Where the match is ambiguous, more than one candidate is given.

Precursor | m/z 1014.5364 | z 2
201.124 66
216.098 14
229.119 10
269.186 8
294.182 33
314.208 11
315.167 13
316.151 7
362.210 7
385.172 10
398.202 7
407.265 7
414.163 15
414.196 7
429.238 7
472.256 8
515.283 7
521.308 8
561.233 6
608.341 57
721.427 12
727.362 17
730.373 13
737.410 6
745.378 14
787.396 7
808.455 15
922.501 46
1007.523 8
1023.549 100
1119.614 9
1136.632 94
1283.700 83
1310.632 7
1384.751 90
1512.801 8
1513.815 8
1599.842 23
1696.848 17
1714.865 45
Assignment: SLIDSQTFLTNSISNIFK
Estimated confidence: 0.99
Calculated monoisotopic mass: 2027.0575 Da; Precursor error: +0.4 ppm; Bond coverage: 15 of 17; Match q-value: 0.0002; Source protein: Putative endoplasmic reticulum mannosidase MNL2 (MNL2, Q12205); Residues: 491-508; Precursor neutral mass: 2027.058 Da
Annotation:
- 1023.549: y9
- 1136.632: y10
- 1384.751: y12
- 1283.700: y11
- 201.124: b2
- 608.341: y5
- 922.501: y8
- 1714.865: y15
- 294.182: y2
- 1599.842: y14
- 1696.848: y15-H2O
- 727.362: b7-H2O
- 808.455: y7
- 745.378: b7
- 216.098: int(SQ)
- 315.167: int(NSI)
- 721.427: y6
- 314.208: b3
- 229.119: int(ID)
- 1119.614: y10-NH3
- 1513.815: y13 13C
- 521.308: y4
- 1512.801: y13
- 316.151: int(IDS)
- 429.238: b4
- 407.265: y3
- 362.210: int(TFL)

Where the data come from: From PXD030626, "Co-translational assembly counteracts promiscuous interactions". The sample was taken from Saccharomyces cerevisiae. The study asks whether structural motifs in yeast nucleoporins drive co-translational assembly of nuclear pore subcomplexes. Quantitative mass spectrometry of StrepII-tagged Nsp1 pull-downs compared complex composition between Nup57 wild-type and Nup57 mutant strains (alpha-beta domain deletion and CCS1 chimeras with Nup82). Cleavage enzyme: trypsin. Instrument used: Orbitrap Fusion Lumos. Note that fragments of known charge are reported as if singly charged.